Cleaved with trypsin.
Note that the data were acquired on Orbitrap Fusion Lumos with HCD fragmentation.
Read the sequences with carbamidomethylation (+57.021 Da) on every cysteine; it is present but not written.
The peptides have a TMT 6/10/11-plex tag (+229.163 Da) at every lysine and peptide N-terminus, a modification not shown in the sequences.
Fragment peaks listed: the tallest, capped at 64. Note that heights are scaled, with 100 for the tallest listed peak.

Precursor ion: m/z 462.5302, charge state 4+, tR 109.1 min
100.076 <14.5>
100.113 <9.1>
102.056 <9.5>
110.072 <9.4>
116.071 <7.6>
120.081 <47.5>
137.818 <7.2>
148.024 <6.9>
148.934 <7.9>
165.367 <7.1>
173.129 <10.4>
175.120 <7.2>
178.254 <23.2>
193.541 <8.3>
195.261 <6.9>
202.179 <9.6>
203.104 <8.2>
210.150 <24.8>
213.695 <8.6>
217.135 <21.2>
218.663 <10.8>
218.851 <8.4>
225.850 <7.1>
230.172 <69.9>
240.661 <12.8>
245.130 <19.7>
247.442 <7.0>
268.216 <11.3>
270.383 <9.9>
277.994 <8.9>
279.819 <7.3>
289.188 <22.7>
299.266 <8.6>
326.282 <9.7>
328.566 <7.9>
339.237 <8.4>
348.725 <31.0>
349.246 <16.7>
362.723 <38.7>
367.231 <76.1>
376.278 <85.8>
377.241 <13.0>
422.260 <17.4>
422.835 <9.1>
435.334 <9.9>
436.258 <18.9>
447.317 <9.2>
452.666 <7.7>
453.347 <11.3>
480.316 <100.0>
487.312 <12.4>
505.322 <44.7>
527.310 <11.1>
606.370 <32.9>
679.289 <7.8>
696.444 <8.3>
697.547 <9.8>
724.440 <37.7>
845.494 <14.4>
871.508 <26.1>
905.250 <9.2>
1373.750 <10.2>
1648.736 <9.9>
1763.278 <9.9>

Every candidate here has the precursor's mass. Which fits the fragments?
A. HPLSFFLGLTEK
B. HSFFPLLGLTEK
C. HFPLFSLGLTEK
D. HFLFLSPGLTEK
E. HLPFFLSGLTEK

HLPFFLSGLTEK, choice E. Per candidate, the matched b and y ions number 5 for A, 4 for B, 8 for C, 4 for D and 11 for E.

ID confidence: 99%
Assigned peaks: 480.316 (b2); 376.278 (y1); 367.231 (b1); 230.172 (cleaved tag); 120.081 (imm. F); 505.322 (y2); 362.723 (b4^2); 724.440 (b4); 606.370 (y3); 871.508 (b5); 289.188 (b3^2); 217.135 (int PF-CO); 245.130 (int PF); 436.258 (b5^2); 845.494 (y6-H2O); 240.661 (b2^2); 487.312 (y2-H2O); 527.310 (b7-H2O^2); 102.056 (imm. E); 110.072 (imm. H); 339.237 (a1); 696.444 (a4)